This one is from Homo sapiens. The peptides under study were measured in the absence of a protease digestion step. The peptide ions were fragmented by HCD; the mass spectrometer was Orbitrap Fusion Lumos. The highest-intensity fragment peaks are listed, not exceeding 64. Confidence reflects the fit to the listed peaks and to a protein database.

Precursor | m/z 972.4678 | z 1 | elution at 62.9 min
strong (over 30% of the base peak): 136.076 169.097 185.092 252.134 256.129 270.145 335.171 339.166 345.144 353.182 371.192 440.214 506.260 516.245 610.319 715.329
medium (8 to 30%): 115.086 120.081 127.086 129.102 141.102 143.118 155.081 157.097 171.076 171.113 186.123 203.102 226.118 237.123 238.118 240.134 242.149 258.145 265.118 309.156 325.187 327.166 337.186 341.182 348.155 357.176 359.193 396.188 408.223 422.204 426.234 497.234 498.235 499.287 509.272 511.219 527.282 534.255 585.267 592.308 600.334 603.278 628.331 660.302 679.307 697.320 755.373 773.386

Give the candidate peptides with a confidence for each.
1) GLSPATTYY (almost certain)

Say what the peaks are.
- int. PAT-H2O, 252.134
- int. PAT, 270.145
- y(6), 715.329
- y(2), 345.144
- int. PATT, 371.192
- imm(Y), 136.076
- int. SPA, 256.129
- b(7)-H2O, 610.319
- y(6)-H2O, 697.320
- int. PATTY, 534.255
- b(6)-H2O, 509.272
- int. SPAT, 357.176
- int. SPA-H2O, 238.118
- b(6), 527.282
- b(3), 258.145
- a(7), 600.334
- b(5), 426.234
- b(8)-H2O, 773.386
- b(7), 628.331
- b(2), 171.113
- b(5)-H2O, 408.223
- a(2), 143.118
- a(6), 499.287
- b(4)-H2O, 337.186

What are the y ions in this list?
y2 and y6.